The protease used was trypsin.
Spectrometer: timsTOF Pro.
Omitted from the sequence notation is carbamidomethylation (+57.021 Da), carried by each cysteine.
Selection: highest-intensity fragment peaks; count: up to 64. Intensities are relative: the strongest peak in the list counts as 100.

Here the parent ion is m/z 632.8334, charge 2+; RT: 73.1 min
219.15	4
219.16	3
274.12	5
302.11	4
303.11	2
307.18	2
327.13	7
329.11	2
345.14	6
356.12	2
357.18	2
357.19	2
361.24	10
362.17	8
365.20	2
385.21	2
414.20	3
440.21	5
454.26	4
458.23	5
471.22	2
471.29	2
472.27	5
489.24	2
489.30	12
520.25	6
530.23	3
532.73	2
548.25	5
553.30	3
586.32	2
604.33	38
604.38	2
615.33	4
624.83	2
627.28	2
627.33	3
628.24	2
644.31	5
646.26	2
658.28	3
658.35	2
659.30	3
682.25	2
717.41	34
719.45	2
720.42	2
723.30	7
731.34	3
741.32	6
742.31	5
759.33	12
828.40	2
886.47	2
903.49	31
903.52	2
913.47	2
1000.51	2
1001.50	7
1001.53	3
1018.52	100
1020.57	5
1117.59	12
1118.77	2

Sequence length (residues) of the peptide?
10 residues.

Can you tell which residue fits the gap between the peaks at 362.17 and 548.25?
The interval measures 186.08 and matches tryptophan (W), residue mass 186.08.

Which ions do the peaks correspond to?
y8	1018.52
y5	604.33
y6	717.41
y7	903.49
y9	1117.59
y4	489.30
y3	361.24
b3	362.17
y8-NH3	1001.50
int DQT-H2O	327.13
a4	520.25
int DQT	345.14
b4	548.25
y4-NH3	472.27
a2	219.15
int DW	302.11
int IDQ	357.18
y4-H2O	471.29
y5-H2O	586.32
y7-NH3	886.47
y8-H2O	1000.51

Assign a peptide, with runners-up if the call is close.
FVDWIDQTIK - very strong, 99%